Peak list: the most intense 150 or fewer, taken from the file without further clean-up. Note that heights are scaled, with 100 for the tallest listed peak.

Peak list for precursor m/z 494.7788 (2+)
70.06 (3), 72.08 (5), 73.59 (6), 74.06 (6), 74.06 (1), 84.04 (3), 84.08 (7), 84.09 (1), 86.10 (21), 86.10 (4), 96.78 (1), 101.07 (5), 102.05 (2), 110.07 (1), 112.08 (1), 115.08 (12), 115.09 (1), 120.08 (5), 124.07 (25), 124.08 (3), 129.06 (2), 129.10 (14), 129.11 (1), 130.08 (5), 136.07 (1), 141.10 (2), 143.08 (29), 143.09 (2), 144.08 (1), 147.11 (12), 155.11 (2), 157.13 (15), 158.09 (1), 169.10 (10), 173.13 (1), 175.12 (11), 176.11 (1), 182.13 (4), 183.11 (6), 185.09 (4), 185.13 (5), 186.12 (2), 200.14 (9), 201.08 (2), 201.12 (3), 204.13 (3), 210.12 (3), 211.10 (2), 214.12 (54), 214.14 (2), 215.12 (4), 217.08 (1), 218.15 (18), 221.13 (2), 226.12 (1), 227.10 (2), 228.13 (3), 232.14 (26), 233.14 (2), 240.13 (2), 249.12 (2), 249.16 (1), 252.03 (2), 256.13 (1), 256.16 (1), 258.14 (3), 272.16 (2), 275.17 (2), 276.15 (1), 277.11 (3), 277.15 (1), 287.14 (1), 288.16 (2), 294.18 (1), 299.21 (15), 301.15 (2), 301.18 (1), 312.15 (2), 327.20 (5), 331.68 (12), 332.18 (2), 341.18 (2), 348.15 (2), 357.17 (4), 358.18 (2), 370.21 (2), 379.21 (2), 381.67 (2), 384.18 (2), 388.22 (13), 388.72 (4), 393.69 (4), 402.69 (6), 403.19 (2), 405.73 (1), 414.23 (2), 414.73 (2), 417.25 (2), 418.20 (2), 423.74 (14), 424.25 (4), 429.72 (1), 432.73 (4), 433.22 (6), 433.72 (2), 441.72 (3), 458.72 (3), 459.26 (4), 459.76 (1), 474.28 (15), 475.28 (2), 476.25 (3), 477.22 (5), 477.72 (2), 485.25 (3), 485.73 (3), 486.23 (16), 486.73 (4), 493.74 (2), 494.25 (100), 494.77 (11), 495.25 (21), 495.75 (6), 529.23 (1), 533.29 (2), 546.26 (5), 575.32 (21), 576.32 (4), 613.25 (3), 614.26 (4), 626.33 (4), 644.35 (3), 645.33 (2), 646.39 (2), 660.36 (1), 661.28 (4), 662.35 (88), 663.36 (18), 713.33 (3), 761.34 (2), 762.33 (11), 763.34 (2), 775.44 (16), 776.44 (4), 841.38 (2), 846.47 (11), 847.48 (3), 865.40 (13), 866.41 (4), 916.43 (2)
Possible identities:
- AAAISTGK(+57.02)GR (90%)
Calculated mass: 987.5461 Da
Mass error: -3.1 ppm
Explained intensity: 48%
Cleavages seen: 8 of 9
Observed mass: 987.543 Da
Peak labels:
| m/z | ion |
|---|---|
| 175.12 | y1 |
| 232.14 | y2 |
| 417.25 | y3 |
| 474.28 | y4 |
| 575.32 | y5 |
| 288.16 | y5 2+ |
| 662.35 | y6 |
| 331.68 | y6 2+ |
| 775.44 | y7 |
| 388.22 | y7 2+ |
| 846.47 | y8 |
| 423.74 | y8 2+ |
| 143.08 | b2 |
| 214.12 | b3 |
| 327.20 | b4 |
| 414.23 | b5 |
| 379.21 | b8 2+ |
| 158.09 | y1-NH3 |
| 644.35 | y6-H2O |
| 645.33 | y6-NH3 |
| 370.21 | b8-H2O 2+ |
| 115.08 | a2 |
| 186.12 | a3 |
| 299.21 | a4 |
| 157.13 | int AI-CO |
| 183.11 | int IS-H2O |
| 185.13 | int AI |
| 201.12 | int IS |
| 256.16 | int AAI |
| 272.16 | int AIS |
| 74.06 | imm. T |
| 86.10 | imm. L/I |
| 112.08 | imm. R-NH3 |
| 144.08 | b2 isotope |
| 233.14 | y2 isotope |
| 332.18 | y6 2+ isotope |
| 388.72 | y7 2+ isotope |
| 424.25 | y8 2+ isotope |
| 475.28 | y4 isotope |
| 576.32 | y5 isotope |
| 663.36 | y6 isotope |
| 776.44 | y7 isotope |
| 847.48 | y8 isotope |

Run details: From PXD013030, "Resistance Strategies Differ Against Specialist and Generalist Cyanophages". The proteins had been digested by trypsin. Acquired on Q Exactive with HCD.